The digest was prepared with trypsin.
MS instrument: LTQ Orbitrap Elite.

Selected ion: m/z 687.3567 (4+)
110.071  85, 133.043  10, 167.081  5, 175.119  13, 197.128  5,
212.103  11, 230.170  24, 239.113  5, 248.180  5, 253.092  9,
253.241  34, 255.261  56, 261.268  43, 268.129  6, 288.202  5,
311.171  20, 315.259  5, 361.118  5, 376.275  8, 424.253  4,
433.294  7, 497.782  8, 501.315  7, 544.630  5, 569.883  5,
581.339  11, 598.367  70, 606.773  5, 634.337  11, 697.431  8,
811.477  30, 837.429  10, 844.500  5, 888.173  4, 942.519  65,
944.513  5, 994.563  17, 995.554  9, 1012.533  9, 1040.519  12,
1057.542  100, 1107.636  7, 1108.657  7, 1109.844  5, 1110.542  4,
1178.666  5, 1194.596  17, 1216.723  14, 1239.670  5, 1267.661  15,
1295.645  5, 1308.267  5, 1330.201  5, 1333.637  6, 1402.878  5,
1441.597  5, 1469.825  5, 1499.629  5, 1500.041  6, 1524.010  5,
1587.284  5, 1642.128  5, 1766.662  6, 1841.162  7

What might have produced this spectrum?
{"[+229.1629]-K[+229.1629]YEDIC[+57.0215]PSTHN[+0.9840]MNVPNVIR": "99%"}

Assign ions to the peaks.
1057.54 y9, 110.07 imm H, 598.37 y5, 942.52 y8, 811.48 y7, 230.17 intact tag, 311.17 int. NVP, 994.56 b4, 1194.60 y10, 1267.66 b6, 175.12 y1, 1040.52 y9-NH3, 212.10 int. PN, 581.34 y5-NH3, 634.34 b6(2+), 133.04 imm C(cam), 253.09 int. HN[+0.9840], 497.78 b4(2+), 697.43 y6, 1107.64 b5, 501.32 y4, 288.20 y2, 1295.65 y11, 1239.67 a6, 197.13 int. VP, 239.11 int. TH, 361.12 int. N[+0.9840]MN, 424.25 int. PNVI

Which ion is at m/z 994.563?
m/z 994.563 is b4: the first 4 residues (KYED), charge 1+.

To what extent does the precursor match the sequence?
The deviation from the calculated m/z of 687.3569 is -0.3 ppm.

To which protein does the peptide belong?
Translation initiation factor 5A (MGAL_10B070807, A0A8B6BUC5), residues 71 to 89.

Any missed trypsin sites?
The enzyme failed to cut after K1, giving a count of 1.